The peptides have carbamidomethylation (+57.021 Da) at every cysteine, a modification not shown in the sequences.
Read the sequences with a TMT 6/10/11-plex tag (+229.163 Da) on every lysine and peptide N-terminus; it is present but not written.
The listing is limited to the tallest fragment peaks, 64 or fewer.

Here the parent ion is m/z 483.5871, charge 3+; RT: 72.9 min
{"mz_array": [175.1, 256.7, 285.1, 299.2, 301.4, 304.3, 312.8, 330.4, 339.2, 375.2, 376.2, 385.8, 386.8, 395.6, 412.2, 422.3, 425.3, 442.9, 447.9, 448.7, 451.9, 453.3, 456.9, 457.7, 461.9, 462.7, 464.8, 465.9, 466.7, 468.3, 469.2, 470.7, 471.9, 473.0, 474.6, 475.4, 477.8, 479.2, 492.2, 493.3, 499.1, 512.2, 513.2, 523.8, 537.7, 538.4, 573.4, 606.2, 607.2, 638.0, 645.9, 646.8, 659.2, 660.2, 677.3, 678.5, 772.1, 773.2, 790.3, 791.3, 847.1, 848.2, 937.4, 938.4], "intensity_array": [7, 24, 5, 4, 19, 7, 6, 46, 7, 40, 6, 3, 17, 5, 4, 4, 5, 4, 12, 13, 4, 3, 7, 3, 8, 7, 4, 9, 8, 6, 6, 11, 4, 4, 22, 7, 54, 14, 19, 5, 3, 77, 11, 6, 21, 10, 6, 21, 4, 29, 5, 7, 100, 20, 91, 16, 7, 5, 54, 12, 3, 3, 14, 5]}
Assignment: FDNALFHAER
Estimated confidence: very strong, 99%
Modifications: only the fixed ones
Intensity explained: 74%
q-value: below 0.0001
Protein match: Amyloid protein-binding protein 2 (Appbp2, Q9DAX9)
Residues: 350-359
Protein's organism: Mus musculus
Stretches of unproven order: F1-D2
Ions assigned: 659.2 = y5+; 677.3 = b4+; 512.2 = y4+; 790.3 = b5+; 477.8 = precursor-H2O+++; 330.4 = y5++; 375.2 = y3+; 638.0 = b9++; 256.7 = y4++; 606.2 = b3+; 537.7 = b7++; 660.2 = y5+ iso1; 492.2 = b2+; 386.8 = y6++ or b5-H2O++; 937.4 = b6+; 479.2 = y8++; 791.3 = b5+ iso1; 513.2 = y4+ iso1; 470.7 = y8-NH3++ or y8-H2O++; 175.1 = y1+; 573.4 = b8++; 376.2 = y3+ iso1; 469.2 = b6++; 395.6 = b5++; 493.3 = b2+ iso1; 938.4 = b6+ iso1; 607.2 = b3+ iso1; 422.3 = y7++

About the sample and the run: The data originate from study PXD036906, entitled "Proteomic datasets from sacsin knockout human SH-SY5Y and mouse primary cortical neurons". This sample is of Mus musculus origin. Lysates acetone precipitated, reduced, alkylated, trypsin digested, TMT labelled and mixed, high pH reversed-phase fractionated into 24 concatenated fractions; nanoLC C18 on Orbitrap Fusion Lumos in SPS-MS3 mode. Peptides were generated by digestion with trypsin. MS2 fragmentation method: CID. Fragment m/z values are accurate only to about 0.5.